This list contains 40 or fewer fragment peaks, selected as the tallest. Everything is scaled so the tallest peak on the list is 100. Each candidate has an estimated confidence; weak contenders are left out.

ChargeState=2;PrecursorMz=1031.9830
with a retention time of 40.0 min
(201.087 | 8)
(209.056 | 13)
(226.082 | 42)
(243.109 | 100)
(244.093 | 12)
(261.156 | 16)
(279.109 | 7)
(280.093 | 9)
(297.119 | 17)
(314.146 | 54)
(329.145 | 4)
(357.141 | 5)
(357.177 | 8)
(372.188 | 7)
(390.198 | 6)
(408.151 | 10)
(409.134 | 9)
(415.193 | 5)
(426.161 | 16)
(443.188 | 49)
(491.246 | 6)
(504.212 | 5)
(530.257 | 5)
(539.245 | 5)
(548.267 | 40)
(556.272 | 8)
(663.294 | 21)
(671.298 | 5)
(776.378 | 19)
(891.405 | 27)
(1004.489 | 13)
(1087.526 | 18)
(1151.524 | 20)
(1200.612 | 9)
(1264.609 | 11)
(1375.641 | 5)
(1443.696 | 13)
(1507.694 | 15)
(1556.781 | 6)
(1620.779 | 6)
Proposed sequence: NQAEIDQIM(+15.99)IDLDGTENK (prob. 0.99)
Modified residues: oxidation on M9
Calculated mass: 2061.9525 Da
Mass error: -0.5 ppm
Backbone bonds with an ion: 15 of 17
Protein match: Enolase (eno, B6EKL8)
Measured neutral mass: 2061.951 Da
Marked peaks:
y2	261.156
y3	390.198
y4	491.246
y5	548.267
y6	663.294
y7	776.378
y8	891.405
y9	1004.489
y10	1151.524
y11	1264.609
y13	1507.694
y14	1620.779
b2	243.109
b3	314.146
b4	443.188
b5	556.272
b6	671.298
y3-H2O	372.188
y5-H2O	530.257
y10-CH4SO	1087.526
y11-CH4SO	1200.612
y12-NH3	1375.641
y13-CH4SO	1443.696
y14-CH4SO	1556.781
b2-NH3	226.082
b3-NH3	297.119
b4-NH3	426.161
b5-NH3	539.245
a4	415.193
internal-AE	201.087
internal-DQ	244.093
internal-QAE	329.145
internal-IDQ	357.177
internal-DQIM(+15.99)	504.212

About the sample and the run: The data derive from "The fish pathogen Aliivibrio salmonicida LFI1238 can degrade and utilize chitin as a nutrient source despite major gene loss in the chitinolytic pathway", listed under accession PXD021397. Sample source (organism): Aliivibrio salmonicida LFI1238. Conditions of this sample: strain: LFI1238; medium: minimal medium with 1% beta-chitin as sole carbon source; time: mid-exponential phase. Protein digestion was performed with trypsin. Mass spectrometer Q Exactive, fragmentation HCD.